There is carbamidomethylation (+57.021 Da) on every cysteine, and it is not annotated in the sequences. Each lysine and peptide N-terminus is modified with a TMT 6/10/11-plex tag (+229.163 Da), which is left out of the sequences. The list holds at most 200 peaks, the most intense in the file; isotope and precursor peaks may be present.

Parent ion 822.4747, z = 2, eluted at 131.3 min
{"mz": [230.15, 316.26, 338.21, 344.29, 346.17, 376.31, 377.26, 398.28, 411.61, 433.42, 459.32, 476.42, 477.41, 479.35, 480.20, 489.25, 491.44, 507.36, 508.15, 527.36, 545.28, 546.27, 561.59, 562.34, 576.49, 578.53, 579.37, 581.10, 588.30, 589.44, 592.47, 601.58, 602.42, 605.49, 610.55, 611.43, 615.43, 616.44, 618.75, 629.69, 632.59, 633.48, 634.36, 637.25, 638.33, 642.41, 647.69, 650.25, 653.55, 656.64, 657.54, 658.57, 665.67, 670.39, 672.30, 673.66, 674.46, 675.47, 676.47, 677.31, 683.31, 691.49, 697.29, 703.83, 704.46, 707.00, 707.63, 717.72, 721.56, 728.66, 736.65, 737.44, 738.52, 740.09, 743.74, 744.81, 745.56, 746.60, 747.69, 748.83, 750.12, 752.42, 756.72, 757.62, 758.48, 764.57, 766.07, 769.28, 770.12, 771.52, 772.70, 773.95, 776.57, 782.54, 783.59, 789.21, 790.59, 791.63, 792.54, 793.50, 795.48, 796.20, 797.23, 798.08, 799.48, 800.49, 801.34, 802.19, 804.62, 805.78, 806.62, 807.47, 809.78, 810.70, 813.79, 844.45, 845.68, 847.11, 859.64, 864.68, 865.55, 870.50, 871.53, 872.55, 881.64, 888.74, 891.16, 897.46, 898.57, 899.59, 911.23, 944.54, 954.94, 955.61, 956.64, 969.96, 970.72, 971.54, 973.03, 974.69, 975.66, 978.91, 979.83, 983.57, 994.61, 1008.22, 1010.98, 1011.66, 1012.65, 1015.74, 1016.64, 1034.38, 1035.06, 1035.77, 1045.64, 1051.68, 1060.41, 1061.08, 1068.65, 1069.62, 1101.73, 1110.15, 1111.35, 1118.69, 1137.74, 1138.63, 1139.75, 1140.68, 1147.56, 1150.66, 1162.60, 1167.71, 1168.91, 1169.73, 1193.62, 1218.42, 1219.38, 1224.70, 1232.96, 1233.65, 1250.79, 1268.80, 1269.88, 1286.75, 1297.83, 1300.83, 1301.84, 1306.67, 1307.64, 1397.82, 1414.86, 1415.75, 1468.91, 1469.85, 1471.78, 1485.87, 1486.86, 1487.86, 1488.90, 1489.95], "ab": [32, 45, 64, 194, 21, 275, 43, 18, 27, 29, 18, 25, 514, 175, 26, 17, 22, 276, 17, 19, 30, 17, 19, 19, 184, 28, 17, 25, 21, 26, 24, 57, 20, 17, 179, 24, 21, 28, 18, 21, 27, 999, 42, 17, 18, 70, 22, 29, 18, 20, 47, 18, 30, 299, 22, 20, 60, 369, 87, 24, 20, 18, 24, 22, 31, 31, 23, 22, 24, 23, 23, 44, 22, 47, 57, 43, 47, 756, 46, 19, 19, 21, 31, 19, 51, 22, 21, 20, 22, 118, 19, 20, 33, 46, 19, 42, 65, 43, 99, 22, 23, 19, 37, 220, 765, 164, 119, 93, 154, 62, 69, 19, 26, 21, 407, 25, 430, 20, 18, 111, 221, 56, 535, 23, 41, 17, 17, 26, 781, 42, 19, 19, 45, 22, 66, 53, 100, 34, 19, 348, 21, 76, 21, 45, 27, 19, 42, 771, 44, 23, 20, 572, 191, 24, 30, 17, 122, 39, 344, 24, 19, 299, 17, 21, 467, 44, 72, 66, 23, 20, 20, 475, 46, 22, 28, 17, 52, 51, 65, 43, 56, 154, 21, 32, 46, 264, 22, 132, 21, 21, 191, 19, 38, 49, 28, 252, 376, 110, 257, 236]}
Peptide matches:
#1 NYYEVLGVTK, 99%
Modified residues: only the fixed ones
Calculated mass: 1642.9336 Da
Share of listed intensity explained: 52%
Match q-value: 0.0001
From protein: DnaJ homolog subfamily B member 14 (DNAJB14, Q8TBM8)
Organism: Homo sapiens
Residues whose order the peaks leave open: none
Peak annotations: 316.26 [a1]; 344.29 [b1]; 376.31 [y1]; 377.26 [y1 M+1]; 477.41 [y2]; 479.35 [a2]; 507.36 [b2]; 576.49 [y3]; 616.44 [y4-NH3]; 633.48 [y4]; 634.36 [y4 M+1]; 642.41 [a3]; 670.39 [b3]; 746.60 [y5]; 747.69 [y5 M+1]; 771.52 [a4]; 799.48 [b4]; 800.49 [b4 M+1]; 813.79 [prec-H2O^2]; 845.68 [y6]; 898.57 [b5]; 899.59 [b5 M+1]; 956.64 [y7-H2O]; 974.69 [y7]; 975.66 [y7 M+1]; 994.61 [b6-NH3]; 1011.66 [b6]; 1012.65 [b6 M+1]; 1068.65 [b7]; 1069.62 [b7 M+1]; 1137.74 [y8]; 1138.63 [y8 M+1]; 1150.66 [b8-NH3]; 1167.71 [b8]; 1168.91 [b8 M+1]; 1250.79 [b9-H2O]; 1268.80 [b9]; 1269.88 [b9 M+1]; 1300.83 [y9]; 1301.84 [y9 M+1]

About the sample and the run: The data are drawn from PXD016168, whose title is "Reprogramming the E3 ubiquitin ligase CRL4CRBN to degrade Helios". The biological material was derived from Homo sapiens. The sample: run type: fraction series; strain: Jurkat; material: cells; health: T-cell acute lymphoblastic leukemia cell line; time: 4 hours; tmt channels: vehicle (DMSO) x3, ALV1 1 µM, ALV2 1 µM; fraction: 14. Digest: trypsin. Setup: Orbitrap Fusion Lumos, CID. MS2 resolution: low (0.5 m/z tolerance).